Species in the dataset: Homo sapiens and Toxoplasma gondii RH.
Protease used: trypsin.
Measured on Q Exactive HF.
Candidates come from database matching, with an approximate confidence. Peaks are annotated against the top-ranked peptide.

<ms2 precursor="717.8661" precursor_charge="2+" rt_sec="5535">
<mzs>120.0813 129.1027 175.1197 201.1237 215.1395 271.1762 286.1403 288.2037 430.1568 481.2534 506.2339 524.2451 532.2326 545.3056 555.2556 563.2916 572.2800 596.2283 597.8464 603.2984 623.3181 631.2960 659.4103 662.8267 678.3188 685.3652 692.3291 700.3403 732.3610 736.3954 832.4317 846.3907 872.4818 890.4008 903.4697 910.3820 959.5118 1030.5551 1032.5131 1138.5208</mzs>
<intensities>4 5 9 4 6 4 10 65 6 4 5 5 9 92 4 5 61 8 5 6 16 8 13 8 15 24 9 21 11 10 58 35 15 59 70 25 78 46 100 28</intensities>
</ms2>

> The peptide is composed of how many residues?
The peptide has 13 residues.

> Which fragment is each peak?
y(1)+ +R 175.1197
y(5)+ 572.2800
y(6)+ +I 685.3652
y(7)+ +F 832.4317
y(8)+ +A 903.4697
y(9)+ +E 1032.5131
b(6)+ 603.2984
y(5)-NH3+ 555.2556
b(3)-H2O+ 286.1403
b(7)-H2O+ 732.3610
imm F 120.0813

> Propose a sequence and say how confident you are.
TTTVEAFIPENGR - confident, 99%